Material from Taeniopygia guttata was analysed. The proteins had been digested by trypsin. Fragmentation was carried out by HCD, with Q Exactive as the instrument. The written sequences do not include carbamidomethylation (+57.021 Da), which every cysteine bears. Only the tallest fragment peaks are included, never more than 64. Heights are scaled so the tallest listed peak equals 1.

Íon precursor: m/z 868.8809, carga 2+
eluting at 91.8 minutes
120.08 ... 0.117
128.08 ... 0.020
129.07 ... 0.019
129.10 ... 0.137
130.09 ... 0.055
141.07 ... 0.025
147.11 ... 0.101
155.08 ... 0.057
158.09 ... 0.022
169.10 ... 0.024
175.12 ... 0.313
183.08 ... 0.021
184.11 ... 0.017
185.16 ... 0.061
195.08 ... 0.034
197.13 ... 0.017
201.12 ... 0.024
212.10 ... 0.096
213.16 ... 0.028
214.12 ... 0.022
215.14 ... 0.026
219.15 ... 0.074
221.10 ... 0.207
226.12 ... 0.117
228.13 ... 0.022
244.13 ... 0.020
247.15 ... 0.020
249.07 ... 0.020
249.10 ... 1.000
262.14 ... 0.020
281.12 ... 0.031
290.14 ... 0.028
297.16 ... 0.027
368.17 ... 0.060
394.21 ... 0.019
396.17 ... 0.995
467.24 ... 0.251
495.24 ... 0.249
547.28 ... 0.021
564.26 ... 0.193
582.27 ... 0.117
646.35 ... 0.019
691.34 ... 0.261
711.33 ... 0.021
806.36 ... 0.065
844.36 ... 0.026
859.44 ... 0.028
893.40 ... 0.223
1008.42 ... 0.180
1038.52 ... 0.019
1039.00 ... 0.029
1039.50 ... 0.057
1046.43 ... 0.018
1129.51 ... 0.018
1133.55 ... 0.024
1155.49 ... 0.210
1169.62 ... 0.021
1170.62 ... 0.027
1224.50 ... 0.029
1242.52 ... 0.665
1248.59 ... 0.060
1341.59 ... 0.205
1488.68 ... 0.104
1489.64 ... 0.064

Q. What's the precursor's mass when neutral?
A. Taking the proton mass 1.00728 off the m/z and then multiplying by 2 gives 1735.747 Da.

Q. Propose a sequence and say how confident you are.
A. [Gln->pyro-Glu]-QHFVSFDSDGSGTVDR
Assignment confidence: very strong

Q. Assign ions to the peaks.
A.
imm. F 120.08
y1-17 158.09
y1 175.12
internal TV 201.12
internal FV-28 219.15
a2 221.10
internal FV 247.15
b2 249.10
y2 290.14
a3 368.17
b3 396.17
a4 467.24
b4 495.24
y5 547.28
b5-18 564.26
b5 582.27
y7 691.34
b6-18 711.33
y8 806.36
b7 844.36
y9 893.40
y10 1008.42
b9 1046.43
y11 1155.49
y12-18 1224.50
y12 1242.52
y13 1341.59
y14 1488.68

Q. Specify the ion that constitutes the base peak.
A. The identity of the m/z 249.10 peak is b2: the first 2 residues (QH), charge 1+.

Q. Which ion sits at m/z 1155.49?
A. The peak at m/z 1155.49 belongs to y11, i.e. the last 11 residues (FDSDGSGTVDR), charge 1+.

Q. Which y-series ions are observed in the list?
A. y1, y2, y5, y7, y8, y9, y10, y11, y12, y13 and y14.